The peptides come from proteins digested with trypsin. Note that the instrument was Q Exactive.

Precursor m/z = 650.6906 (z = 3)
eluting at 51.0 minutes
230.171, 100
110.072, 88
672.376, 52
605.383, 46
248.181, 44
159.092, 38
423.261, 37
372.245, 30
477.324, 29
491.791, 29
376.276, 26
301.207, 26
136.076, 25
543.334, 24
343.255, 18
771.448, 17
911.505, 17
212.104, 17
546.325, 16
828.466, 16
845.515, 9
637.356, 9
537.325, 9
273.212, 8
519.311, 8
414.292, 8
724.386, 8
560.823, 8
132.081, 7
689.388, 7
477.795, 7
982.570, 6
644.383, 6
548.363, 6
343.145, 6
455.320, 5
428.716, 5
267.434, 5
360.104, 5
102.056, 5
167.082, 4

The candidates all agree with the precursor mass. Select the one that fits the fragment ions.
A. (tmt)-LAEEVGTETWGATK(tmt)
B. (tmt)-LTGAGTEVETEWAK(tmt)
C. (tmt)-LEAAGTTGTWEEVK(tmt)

Result: A, (tmt)-LAEEVGTETWGATK(tmt). b and y ions with a match: 10 for A, 2 for B and 3 for C.

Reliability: secure, 99%
What each peak is:
- tag ion, 230.171
- b4, 672.376
- y4, 605.383
- imm W, 159.092
- y2, 477.324
- y1, 376.276
- b3, 543.334
- b1, 343.255
- b5, 771.448
- b7-H2O, 911.505
- b6, 828.466
- b2, 414.292
- a4, 644.383
- y3, 548.363
- imm E, 102.056